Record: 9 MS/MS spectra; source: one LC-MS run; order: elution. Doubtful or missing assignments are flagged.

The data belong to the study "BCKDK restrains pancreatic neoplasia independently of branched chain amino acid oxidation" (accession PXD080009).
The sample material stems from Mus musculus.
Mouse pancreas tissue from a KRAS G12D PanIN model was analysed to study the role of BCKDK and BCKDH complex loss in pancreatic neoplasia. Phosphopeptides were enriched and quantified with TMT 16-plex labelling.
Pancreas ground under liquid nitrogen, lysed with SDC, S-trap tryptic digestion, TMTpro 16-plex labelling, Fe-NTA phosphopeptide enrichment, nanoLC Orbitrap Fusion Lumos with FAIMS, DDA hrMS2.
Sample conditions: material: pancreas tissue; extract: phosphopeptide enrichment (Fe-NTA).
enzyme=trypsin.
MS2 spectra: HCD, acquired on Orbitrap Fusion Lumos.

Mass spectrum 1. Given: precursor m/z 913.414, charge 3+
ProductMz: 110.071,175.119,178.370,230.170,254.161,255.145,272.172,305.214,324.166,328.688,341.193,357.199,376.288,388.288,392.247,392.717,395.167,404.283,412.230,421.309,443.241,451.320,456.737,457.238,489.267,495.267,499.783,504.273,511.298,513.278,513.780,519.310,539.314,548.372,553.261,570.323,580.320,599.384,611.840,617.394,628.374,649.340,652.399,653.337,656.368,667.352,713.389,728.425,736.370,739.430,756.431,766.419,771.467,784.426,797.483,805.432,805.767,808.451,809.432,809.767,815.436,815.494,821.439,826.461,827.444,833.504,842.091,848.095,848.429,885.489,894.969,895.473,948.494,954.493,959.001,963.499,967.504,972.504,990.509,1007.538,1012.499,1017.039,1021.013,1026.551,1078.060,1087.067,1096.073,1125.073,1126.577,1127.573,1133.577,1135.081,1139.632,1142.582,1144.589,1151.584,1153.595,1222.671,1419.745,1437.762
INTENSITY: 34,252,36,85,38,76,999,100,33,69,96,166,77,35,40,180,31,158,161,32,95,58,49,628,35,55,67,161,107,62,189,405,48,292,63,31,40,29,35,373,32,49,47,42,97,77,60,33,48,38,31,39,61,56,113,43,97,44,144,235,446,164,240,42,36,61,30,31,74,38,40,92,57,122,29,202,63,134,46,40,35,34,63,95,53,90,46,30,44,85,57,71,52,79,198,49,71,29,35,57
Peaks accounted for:
y1	175.119
y2	272.172
b1	404.283
b2	519.310
b3	656.368
b3(2+)	328.688
b4	713.389
b4(2+)	357.199
b5	784.426
b5(2+)	392.717
b6(2+)	457.238
b7	1026.551
b7(2+)	513.780
b8	1139.632
b8(2+)	570.323
y2-H2O	254.161
y2-NH3	255.145
y3-H3PO4	341.193
y4-H3PO4	412.230
y5-H3PO4	511.298
y10-H3PO4(2+)	553.261
b5-H2O	766.419
b9-H2O	1222.671
b9-H2O(2+)	611.840
b11-H3PO4	1437.762
a1	376.288
a3	628.374
a5	756.431
internal HGAE	395.167
immonium H	110.071
cleaved tag	305.214
Proposed peptide: (tmtpro)-VDHGAEIITQS(ph)PS(ph)RSSVAS(ph)PR, very weak, 20%; or (tmtpro)-VDHGAEIITQS(ph)PSRS(ph)SVAS(ph)PR, very weak, 20%; or (tmtpro)-VDHGAEIITQS(ph)PSRSS(ph)VAS(ph)PR, very weak, 15%; or (tmtpro)-VDHGAEIIT(ph)QSPS(ph)RSSVAS(ph)PR, very weak, 15%
Observed mass: 2737.220 Da

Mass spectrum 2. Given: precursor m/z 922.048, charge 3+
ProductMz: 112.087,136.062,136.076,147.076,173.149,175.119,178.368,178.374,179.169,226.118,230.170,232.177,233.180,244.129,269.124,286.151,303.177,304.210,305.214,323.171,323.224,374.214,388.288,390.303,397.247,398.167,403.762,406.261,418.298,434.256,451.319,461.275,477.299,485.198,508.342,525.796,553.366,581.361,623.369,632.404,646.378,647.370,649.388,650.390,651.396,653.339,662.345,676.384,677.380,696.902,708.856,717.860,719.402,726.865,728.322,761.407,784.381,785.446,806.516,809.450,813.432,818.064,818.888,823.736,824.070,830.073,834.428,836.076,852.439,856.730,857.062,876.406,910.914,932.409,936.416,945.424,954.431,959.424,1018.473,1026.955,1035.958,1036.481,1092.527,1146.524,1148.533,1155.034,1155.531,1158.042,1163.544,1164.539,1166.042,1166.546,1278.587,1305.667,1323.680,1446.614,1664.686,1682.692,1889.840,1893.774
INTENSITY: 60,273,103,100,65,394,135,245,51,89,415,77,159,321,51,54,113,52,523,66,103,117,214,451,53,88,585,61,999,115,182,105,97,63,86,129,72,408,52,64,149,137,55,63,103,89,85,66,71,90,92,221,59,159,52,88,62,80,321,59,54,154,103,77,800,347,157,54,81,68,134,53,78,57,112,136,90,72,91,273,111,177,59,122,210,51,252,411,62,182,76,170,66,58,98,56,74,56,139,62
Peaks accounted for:
y1	175.119
y2	303.177
y3	374.214
y4	806.516
y4(2+)	403.762
y5(2+)	461.275
y6(2+)	525.796
y9	1323.680
y9(2+)	662.345
y10(2+)	726.865
y11(2+)	784.381
b1	418.298
b2	581.361
y2-NH3	286.151
y9-H2O	1305.667
y9-H2O(2+)	653.339
y10-H2O(2+)	717.860
y12-H3PO4(2+)	818.888
y13-H3PO4(2+)	876.406
b5-H3PO4	932.409
a1	390.303
a2	553.366
internal K(tmtpro)AQ	632.404
internal EDK(tmtpro)	677.380
immonium R-NH3	112.087
immonium Y	136.076
cleaved tag	305.214
Proposed peptide: (tmtpro)-IYS(ph)S(ph)DS(ph)DEGSEEDK(tmtpro)AQR, strong, 95%
Taxon: Mus musculus
Observed mass: 2763.122 Da

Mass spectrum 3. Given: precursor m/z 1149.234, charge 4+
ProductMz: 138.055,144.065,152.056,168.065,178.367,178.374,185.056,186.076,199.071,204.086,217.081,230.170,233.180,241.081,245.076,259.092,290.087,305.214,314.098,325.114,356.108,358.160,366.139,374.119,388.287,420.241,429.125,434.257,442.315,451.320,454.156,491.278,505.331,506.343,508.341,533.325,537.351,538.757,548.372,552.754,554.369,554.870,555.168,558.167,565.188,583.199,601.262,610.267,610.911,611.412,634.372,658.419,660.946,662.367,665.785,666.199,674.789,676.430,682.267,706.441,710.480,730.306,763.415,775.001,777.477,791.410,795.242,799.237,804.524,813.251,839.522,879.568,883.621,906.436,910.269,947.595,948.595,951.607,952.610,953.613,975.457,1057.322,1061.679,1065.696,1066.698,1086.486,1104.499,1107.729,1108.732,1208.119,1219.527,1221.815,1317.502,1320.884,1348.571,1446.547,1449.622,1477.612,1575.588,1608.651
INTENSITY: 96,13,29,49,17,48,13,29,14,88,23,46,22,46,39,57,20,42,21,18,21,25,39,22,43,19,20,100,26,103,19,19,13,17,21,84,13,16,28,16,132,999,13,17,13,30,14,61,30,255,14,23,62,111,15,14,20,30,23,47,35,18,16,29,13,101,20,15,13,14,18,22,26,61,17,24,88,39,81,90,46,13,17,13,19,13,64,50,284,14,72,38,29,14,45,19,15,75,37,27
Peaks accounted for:
y1	451.320
y2	883.621
y2(2+)	442.315
y3(2+)	506.343
y4	1108.732
y4(2+)	554.870
y5	1221.815
y5(2+)	611.412
y6	1320.884
y6(2+)	660.946
y7(2+)	710.480
y8(2+)	775.001
y9(2+)	839.522
b1	434.257
b2	533.325
b3	662.367
b4	791.410
b5	906.436
b8	1317.502
b9	1446.547
b10	1575.588
b6-H3PO4	975.457
b7-H3PO4	1104.499
b8-H3PO4	1219.527
b9-H3PO4	1348.571
b10-H3PO4	1477.612
b11-H3PO4	1608.651
a2	505.331
a3	634.372
a4	763.415
internal ED-CO	217.081
internal EE-H2O	241.081
internal ED	245.076
internal EE	259.092
internal EED-H2O	356.108
internal VEE	358.160
internal EED	374.119
internal PQK(tmtpro)	658.419
cleaved tag	305.214
Proposed peptide: (tmtpro)-EVEEDS(ph)EDEEMS(ph)EDEDDS(ph)SGEEEVVIPQK(tmtpro)K(tmtpro), weak, 40%; or (tmtpro)-EVEEDS(ph)EDEEMS(ph)EDEDDSS(ph)GEEEVVIPQK(tmtpro)K(tmtpro), very weak, 35%; or (tmtpro)-EVEEDS(ph)EDEEMSEDEDDS(ph)S(ph)GEEEVVIPQK(tmtpro)K(tmtpro), very weak, 25%
Taxon: Mus musculus
Observed mass: 4592.907 Da

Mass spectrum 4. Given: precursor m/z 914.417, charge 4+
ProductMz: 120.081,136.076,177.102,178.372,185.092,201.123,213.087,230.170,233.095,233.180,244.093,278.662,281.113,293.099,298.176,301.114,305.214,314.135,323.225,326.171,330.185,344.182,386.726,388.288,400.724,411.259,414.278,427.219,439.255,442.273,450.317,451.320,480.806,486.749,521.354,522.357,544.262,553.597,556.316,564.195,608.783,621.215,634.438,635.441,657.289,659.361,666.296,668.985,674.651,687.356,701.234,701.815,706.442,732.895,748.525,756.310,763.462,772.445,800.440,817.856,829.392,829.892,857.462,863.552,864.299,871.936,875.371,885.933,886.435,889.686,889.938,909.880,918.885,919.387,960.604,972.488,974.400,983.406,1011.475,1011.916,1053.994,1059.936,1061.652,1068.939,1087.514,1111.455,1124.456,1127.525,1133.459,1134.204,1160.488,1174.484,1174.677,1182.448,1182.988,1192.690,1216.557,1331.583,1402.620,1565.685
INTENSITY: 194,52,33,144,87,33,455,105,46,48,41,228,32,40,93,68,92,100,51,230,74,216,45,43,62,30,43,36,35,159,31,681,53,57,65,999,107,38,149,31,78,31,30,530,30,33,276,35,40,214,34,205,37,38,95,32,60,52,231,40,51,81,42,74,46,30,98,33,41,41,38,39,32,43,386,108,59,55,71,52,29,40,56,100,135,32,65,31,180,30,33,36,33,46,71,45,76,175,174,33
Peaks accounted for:
y1	451.320
y2	522.357
y3	635.441
y4	748.525
y5	863.552
y6	960.604
y6(2+)	480.806
y7	1061.652
y8	1192.690
b1	442.273
b2	556.316
b2(2+)	278.662
b3	687.356
b3(2+)	344.182
b4	800.440
b4(2+)	400.724
b5	857.462
b6	972.488
b6(2+)	486.749
b7	1087.514
b7(2+)	544.262
b8	1216.557
b8(2+)	608.783
b9	1331.583
b9(2+)	666.296
b10	1402.620
b10(2+)	701.815
b11	1565.685
b18(2+)	1182.448
y8-H2O	1174.677
b9-H2O(2+)	657.289
b12-H3PO4(2+)	817.856
b13-H3PO4(2+)	875.371
b14-H3PO4(2+)	918.885
b15-H3PO4(2+)	983.406
b16-H3PO4(2+)	1011.916
b17-H3PO4(2+)	1068.939
b18-H3PO4(2+)	1133.459
b19-H3PO4(2+)	1182.988
a1	414.278
a3	659.361
a4	772.445
internal PD-CO	185.092
internal PD	213.087
internal MT	233.095
internal NE	244.093
internal EGN	301.114
internal TPD	314.135
internal PDI	326.171
internal TPDI	427.219
internal PDIL	439.255
immonium Y	136.076
cleaved tag	305.214
b14-H3PO4(2+)+i	919.387
Proposed peptide: (tmtpro)-HNMIGDDEDAYS(ph)DSEGNEVMTPDILAK(tmtpro), very strong, 98%
Observed mass: 3653.639 Da

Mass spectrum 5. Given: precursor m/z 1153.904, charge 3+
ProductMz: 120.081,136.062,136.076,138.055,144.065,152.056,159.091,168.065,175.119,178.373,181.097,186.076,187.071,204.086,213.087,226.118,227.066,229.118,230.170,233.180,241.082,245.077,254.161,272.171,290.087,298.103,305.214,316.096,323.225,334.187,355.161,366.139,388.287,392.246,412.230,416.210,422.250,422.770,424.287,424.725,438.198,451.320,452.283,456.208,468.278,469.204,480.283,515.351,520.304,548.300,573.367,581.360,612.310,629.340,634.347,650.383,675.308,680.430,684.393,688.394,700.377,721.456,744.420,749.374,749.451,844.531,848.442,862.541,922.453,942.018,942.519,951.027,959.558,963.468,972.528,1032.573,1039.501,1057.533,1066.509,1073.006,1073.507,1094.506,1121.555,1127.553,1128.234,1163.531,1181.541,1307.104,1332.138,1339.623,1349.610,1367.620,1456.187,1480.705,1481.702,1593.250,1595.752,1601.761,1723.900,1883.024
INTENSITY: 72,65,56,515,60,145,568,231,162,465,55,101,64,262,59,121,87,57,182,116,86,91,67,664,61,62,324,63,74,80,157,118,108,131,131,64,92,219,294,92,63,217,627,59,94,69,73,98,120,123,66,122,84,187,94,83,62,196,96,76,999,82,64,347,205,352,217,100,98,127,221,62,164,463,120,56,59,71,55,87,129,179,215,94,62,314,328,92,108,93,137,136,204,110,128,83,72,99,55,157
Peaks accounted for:
y1	175.119
y2	272.171
b1	392.246
b2	520.304
b3	634.347
b4	749.374
b5	848.442
b6	963.468
b7	1094.506
b8	1181.541
b9	1367.620
b10	1480.705
y2-H2O	254.161
y4-H3PO4	412.230
y5-H3PO4	844.531
y5-H3PO4(2+)	422.770
b8-H2O	1163.531
b9-H2O	1349.610
a7	1066.509
a9	1339.623
internal PQE	355.161
internal PQET	456.208
immonium W	159.091
cleaved tag	305.214
b10+i	1481.702
Proposed peptide: (tmtpro)-SQNDVDMSWIPQETLNQINK(tmtpro)AS(ph)PR, strong, 85%
Taxon: Mus musculus
Observed mass: 3458.690 Da

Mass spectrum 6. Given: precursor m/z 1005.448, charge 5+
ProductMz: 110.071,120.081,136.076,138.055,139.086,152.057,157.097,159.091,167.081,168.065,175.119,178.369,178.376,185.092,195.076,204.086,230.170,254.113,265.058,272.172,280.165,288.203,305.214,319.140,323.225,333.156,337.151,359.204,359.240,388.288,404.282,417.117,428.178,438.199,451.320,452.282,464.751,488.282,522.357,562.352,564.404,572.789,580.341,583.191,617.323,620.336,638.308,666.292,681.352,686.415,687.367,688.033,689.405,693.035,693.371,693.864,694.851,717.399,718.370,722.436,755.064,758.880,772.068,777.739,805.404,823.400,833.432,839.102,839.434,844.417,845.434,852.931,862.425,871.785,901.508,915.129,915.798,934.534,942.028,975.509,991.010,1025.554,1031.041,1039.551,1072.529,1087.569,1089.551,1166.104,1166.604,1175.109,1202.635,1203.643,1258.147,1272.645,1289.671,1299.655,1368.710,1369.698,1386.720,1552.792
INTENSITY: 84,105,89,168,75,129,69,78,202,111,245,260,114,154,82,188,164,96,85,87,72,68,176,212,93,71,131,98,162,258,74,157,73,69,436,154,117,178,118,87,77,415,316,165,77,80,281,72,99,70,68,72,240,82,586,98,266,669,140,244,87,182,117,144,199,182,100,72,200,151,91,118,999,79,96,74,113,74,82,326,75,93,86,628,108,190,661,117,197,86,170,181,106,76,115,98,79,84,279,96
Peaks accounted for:
y1	175.119
y2	288.203
y3	359.240
y4	488.282
y5	617.323
y6	718.370
y7	805.404
y8	862.425
y9	975.509
y10	1089.551
y11	1202.635
y12	1289.671
y13	1386.720
y13(2+)	693.864
b1	452.282
b2	580.341
b3	717.399
b3(2+)	359.204
b5(2+)	464.751
b7(2+)	572.789
b8(2+)	638.308
b9(2+)	694.851
b10(2+)	758.880
b11(2+)	823.400
b12(2+)	1039.551
b12(3+)	693.371
b15(2+)	1175.109
y8-H2O	844.417
y10-NH3	1072.529
y12-NH3	1272.645
y13-H2O	1368.710
y13-NH3	1369.698
y15-H3PO4	1552.792
b12-NH3(2+)	1031.041
b15-H2O(2+)	1166.104
b15-NH3(2+)	1166.604
b17-H3PO4(2+)	1258.147
a3	689.405
internal PS-CO	157.097
internal PS-H2O	167.081
internal PS	185.092
internal PS(ph)	265.058
internal PNTD	428.178
internal EK(tmtpro)	562.352
immonium H	110.071
immonium F	120.081
cleaved tag	305.214
y11+i	1203.643
Proposed peptide: (tmtpro)-FQHPNTDMLQEK(tmtpro)PSSPS(ph)PMPS(ph)ST(ph)PS(ph)PSLNLGSTEEAIR, very weak, 20%; or (tmtpro)-FQHPNTDMLQEK(tmtpro)PSSPS(ph)PMPSS(ph)T(ph)PS(ph)PSLNLGSTEEAIR, very weak, 20%; or (tmtpro)-FQHPNTDMLQEK(tmtpro)PSS(ph)PSPMPS(ph)S(ph)TPS(ph)PSLNLGSTEEAIR, very weak, 15%; or (tmtpro)-FQHPNTDMLQEK(tmtpro)PSSPS(ph)PMPS(ph)S(ph)TPS(ph)PSLNLGSTEEAIR, very weak, 10%
Observed mass: 5022.204 Da

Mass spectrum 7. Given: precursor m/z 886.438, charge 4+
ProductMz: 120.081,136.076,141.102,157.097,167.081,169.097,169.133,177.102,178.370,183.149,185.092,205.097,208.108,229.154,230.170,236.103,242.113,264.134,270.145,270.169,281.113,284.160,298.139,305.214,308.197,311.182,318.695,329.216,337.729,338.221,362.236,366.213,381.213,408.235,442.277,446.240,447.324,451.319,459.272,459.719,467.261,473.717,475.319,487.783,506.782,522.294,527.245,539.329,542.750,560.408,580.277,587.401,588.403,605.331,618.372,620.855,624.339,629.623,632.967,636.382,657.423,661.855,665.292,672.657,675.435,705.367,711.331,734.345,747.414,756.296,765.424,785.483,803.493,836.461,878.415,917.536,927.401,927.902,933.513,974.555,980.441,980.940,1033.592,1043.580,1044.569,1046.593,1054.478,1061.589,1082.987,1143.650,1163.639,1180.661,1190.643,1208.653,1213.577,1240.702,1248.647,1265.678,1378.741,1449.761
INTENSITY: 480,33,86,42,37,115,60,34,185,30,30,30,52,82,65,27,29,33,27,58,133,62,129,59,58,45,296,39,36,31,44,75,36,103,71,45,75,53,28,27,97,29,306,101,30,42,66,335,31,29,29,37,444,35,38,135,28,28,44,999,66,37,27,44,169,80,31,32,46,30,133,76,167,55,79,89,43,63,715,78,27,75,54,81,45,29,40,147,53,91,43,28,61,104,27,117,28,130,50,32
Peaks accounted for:
y2	229.154
y4	442.277
y5	539.329
y5(2+)	270.169
y6	636.382
y6(2+)	318.695
y7	765.424
y8	836.461
y9	933.513
y9(2+)	467.261
y10	1046.593
y11	1143.650
y12	1240.702
y12(2+)	620.855
b1	362.236
b2	475.319
b3	588.403
b4	675.435
b5	803.493
b6	917.536
b7	974.555
b8	1061.589
b9	1208.653
b10	1265.678
b12	1449.761
y7-H2O	747.414
b4-H2O	657.423
b5-H2O	785.483
b8-H2O	1043.580
b8-NH3	1044.569
b9-H2O	1190.643
b10-NH3	1248.647
a2	447.324
a3	560.408
a8	1033.592
a9	1180.661
internal PA-CO	141.102
internal PS-CO	157.097
internal PS-H2O	167.081
internal PA	169.097
internal FG-CO	177.102
internal PS	185.092
internal FG	205.097
internal GPS	242.113
internal SPV	284.160
internal PAE	298.139
internal PPL	308.197
internal PGR	311.182
internal PSPV	381.213
internal PPGR	408.235
internal PVSGGE	527.245
internal PPLPAE	605.331
immonium F	120.081
cleaved tag	305.214
Proposed peptide: (tmtpro)-GLLSQNGSFGPSPVSGGEC(cam)S(ph)PPLPAEPPGRPL, moderate, 80%; or (tmtpro)-GLLSQNGSFGPSPVS(ph)GGEC(cam)SPPLPAEPPGRPL, very weak, 15%; or (tmtpro)-GLLSQNGSFGPS(ph)PVSGGEC(cam)SPPLPAEPPGRPL, very weak, 5%
Taxon: Mus musculus
Observed mass: 3541.723 Da

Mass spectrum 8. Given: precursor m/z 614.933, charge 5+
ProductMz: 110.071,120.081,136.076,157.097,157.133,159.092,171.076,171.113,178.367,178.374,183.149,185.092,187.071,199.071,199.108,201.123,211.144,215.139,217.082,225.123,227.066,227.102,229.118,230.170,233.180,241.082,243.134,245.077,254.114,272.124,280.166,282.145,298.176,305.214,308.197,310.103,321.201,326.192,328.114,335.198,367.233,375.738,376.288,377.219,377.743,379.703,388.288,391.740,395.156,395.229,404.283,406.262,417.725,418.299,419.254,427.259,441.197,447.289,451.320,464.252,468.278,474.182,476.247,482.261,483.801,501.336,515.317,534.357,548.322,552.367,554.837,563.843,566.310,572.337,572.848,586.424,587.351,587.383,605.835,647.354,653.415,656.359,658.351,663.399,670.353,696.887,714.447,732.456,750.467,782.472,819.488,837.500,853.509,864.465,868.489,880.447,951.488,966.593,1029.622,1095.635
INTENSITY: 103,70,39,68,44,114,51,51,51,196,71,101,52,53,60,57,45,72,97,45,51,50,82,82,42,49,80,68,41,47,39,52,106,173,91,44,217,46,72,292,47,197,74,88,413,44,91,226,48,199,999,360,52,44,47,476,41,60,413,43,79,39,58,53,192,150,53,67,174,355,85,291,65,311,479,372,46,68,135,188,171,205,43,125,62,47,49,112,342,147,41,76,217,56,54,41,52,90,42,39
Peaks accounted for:
y1	451.320
y2	552.367
y3	653.415
y4	750.467
y4(2+)	375.738
y5	837.500
y5(2+)	419.254
y8(2+)	572.848
b1	406.262
b5	880.447
b6	951.488
y2-H2O	534.357
y4-H2O	732.456
y5-H2O	819.488
y7-H2O	1029.622
y7-H2O(2+)	515.317
y8-H2O(2+)	563.843
b3-H3PO4	572.337
b5-H3PO4	782.472
b6-H3PO4	853.509
b7-H3PO4	966.593
b8-H3PO4	1095.635
internal SSP-H2O	254.114
internal SSP	272.124
internal PLS-H2O	280.166
internal SPP	282.145
internal PLS	298.176
internal PPL	308.197
internal SPPL	395.229
cleaved tag	305.214
Proposed peptide: (tmtpro)-TPS(ph)PLALEDTVELSSPPLSPTTK(tmtpro) as its M+2 isotope, very strong, 99%
Taxon: Mus musculus
Observed mass: 3069.629 Da (M+2 peak)

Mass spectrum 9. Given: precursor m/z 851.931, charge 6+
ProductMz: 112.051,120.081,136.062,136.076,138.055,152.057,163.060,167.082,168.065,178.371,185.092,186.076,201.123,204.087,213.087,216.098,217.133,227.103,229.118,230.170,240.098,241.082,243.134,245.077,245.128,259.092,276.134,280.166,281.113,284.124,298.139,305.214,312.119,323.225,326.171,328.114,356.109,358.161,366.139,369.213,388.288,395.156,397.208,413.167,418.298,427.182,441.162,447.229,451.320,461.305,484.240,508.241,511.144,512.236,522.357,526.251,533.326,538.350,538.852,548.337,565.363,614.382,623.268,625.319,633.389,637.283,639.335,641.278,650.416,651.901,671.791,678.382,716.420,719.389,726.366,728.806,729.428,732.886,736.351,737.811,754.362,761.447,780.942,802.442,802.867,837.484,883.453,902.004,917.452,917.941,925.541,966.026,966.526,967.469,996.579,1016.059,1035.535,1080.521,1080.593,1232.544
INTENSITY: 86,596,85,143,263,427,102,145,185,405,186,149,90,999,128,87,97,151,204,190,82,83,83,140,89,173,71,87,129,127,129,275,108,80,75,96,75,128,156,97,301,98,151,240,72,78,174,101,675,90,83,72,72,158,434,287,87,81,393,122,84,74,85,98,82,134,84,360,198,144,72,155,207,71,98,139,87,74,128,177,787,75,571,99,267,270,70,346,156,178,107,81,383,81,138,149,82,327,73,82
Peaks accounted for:
y1	451.320
y2	522.357
y3	650.416
y5	925.541
y6	996.579
b4(2+)	538.852
b6(2+)	651.901
b7(2+)	716.420
b8(2+)	780.942
b9(2+)	837.484
b10(2+)	902.004
b11(2+)	966.526
b12(2+)	1016.059
y3-NH3	633.389
y4-NH3	761.447
internal DPA	284.124
internal EEV	358.161
internal DPAL	397.208
internal EDPA	413.167
internal PALDS	484.240
immonium F	120.081
cleaved tag	305.214
Proposed peptide: (tmtpro)-K(tmtpro)LPEPEEEIEEVEVS(ph)EEEGEDPALDSLSQAIAFQQAK(tmtpro) as its M+1 isotope, very weak, 35%; or (tmtpro)-K(tmtpro)LPEPEEEIEEVEVSEEEGEDPALDSLS(ph)QAIAFQQAK(tmtpro) as its M+1 isotope, very weak, 30%; or (tmtpro)-K(tmtpro)LPEPEEEIEEVEVSEEEGEDPALDS(ph)LSQAIAFQQAK(tmtpro) as its M+1 isotope, very weak, 25%
Taxon: Mus musculus
Observed mass: 5105.542 Da (M+1 peak)